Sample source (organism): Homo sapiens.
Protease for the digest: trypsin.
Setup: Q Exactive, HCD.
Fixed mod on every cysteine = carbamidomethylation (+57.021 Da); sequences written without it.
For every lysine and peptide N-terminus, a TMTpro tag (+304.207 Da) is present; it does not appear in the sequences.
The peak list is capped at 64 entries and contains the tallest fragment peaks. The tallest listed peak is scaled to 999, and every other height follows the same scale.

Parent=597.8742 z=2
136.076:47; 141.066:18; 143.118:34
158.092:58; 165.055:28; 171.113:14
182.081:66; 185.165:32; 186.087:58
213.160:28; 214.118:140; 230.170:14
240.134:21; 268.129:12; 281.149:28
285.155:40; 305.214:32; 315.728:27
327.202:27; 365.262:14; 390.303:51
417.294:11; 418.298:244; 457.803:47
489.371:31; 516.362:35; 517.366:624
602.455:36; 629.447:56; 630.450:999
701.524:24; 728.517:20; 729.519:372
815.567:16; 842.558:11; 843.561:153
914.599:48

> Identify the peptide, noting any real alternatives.
LVLVNAVY
Match probability: 0.99

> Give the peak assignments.
136.076 (imm Y); 143.118 (int AV-CO); 158.092 (int NA-CO); 171.113 (int AV); 182.081 (y1); 185.165 (int VL-CO); 186.087 (int NA); 213.160 (int VL); 214.118 (int VN); 281.149 (y2); 285.155 (int VNA); 305.214 (tag ion); 327.202 (int LVN); 390.303 (a1); 418.298 (b1); 489.371 (a2); 517.366 (b2); 602.455 (a3); 630.450 (b3); 701.524 (a4); 729.519 (b4); 815.567 (a5); 843.561 (b5); 914.599 (b6)

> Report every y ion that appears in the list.
y1 and y2.